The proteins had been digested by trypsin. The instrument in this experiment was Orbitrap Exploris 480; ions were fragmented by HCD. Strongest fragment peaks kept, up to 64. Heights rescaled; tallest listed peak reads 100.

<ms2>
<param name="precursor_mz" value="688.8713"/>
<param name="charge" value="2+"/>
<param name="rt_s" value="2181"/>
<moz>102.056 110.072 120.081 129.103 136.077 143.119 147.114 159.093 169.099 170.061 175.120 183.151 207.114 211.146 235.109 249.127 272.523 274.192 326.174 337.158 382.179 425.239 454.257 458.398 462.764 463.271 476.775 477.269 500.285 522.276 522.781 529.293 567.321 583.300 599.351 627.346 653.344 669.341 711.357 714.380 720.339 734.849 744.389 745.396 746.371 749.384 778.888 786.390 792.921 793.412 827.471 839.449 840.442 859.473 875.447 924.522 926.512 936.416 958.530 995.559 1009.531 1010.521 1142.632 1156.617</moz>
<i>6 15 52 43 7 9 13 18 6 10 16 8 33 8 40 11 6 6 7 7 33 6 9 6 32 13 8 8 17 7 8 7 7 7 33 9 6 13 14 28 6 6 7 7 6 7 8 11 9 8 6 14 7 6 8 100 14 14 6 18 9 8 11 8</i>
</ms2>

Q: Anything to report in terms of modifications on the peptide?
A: No, nothing to report.

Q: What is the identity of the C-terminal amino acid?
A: That is arginine (R).

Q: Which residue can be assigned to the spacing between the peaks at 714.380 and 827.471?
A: The residue matching the gap of 113.091 is leucine or isoleucine (L/I), residue mass 113.084.

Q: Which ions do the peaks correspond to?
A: 175.12 (y1); 274.19 (y2); 500.29 (y4); 599.35 (y5); 714.38 (y6); 827.47 (y7); 924.52 (y8); 462.76 (y8^2+); 995.56 (y9); 1142.63 (y10); 235.11 (b2); 382.18 (b3); 454.26 (y8-17^2+); 207.11 (a2); 169.10 (int AP); 183.15 (int PL-28); 211.15 (int PL); 326.17 (int PLD); 102.06 (E immonium); 120.08 (F immonium)

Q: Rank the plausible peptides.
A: {"SFFAPLDVPEVR": "firm, 99%"}

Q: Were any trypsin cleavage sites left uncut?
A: None present.

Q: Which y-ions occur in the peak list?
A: y1, y2, y4, y5, y6, y7, y8, y9 and y10.

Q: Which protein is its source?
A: Uncharacterized protein (C3Y92_20475, A0A4P6I691, Solidesulfovibrio carbinolicus), residues 517 to 528.